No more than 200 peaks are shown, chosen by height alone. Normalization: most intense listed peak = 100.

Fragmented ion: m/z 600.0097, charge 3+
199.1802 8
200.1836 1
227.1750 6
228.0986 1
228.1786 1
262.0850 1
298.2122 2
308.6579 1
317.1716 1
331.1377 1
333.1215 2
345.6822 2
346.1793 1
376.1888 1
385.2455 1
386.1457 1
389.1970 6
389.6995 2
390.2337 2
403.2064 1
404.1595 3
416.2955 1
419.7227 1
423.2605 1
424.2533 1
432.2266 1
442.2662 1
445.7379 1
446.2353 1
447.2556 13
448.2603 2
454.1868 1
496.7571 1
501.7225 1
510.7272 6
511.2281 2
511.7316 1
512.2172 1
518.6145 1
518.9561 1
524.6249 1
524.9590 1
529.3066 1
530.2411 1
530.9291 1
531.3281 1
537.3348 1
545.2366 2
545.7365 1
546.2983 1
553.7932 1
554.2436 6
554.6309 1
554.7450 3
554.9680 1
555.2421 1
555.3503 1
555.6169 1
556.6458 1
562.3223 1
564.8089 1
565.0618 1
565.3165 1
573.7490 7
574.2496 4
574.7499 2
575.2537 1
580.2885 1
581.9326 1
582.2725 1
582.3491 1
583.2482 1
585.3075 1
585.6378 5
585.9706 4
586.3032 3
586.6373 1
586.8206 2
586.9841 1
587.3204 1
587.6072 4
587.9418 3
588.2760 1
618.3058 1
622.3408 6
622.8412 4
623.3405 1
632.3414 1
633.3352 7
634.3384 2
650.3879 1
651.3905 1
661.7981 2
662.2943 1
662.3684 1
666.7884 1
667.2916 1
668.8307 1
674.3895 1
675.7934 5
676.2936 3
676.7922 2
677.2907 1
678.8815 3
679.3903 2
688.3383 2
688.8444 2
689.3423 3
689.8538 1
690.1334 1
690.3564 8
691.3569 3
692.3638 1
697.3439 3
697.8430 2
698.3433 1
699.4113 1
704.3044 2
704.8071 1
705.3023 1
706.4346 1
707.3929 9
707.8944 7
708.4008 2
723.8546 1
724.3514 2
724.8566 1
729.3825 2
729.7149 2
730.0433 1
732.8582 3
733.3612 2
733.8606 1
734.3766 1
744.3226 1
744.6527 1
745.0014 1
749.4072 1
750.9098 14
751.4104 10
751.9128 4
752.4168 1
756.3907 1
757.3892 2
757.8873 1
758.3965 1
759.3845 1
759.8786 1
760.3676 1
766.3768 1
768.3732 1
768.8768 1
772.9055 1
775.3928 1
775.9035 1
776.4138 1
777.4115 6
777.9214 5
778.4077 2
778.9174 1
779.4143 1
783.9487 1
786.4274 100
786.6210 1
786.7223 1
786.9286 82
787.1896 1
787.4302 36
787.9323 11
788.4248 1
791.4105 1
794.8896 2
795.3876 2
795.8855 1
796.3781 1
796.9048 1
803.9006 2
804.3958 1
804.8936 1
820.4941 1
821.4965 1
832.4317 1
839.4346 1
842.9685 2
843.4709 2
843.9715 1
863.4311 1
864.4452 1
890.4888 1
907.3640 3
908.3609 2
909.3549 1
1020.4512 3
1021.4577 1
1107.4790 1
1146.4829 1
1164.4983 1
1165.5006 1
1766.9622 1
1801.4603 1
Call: LIASGIADAVIEGGISRR
Estimated confidence: fairly high
Not ruled out: none close
Calculated monoisotopic mass: 1797.0108 Da
Precursor error: -2.0 ppm
Explained intensity: 56%
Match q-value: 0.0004
Neutral mass: 1797.007 Da
Order taken from the database: A9-R18
Annotated peaks: y16^2+ at 786.4274, y16^2+ iso1 at 786.9286, y16^2+ iso2 at 787.4302, y15^2+ at 750.9098, y16^2+ iso3 at 787.9323, y15^2+ iso1 at 751.4104, y14^2+ at 707.3929, a2 at 199.1802, y14^2+ iso1 at 707.8944, b2 at 227.1750, y12^2+ at 622.3408, y15^2+ iso2 at 751.9128, y12^2+ iso1 at 622.8412, y13^2+ at 678.8815, y14^2+ iso2 at 708.4008, b3 at 298.2122, y17^2+ at 842.9685, y17^2+ iso1 at 843.4709, y7-NH3 at 757.3892, y11^2+ at 586.8206, y12^2+ iso2 at 623.3405, b6 at 555.3503, y15^2+ iso3 at 752.4168, b4 at 385.2455, a2 iso1 at 200.1836, y17^2+ iso2 at 843.9715, y11^2+ iso1 at 587.3204, b2 iso1 at 228.1786, b5 at 442.2662, y10^2+ at 529.3066, b6-H2O at 537.3348, b5-H2O at 424.2533, y7-NH3 iso1 at 758.3965

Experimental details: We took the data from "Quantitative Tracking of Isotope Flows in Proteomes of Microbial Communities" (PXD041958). The sample: organism: acid mine drainage microbial community; material: biofilm; time: time point 0; setting: laboratory bioreactor, 40 °C, aerobic. Cleaved with trypsin. The mass spectrometer used was LTQ Orbitrap Velos, with CID as the fragmentation method.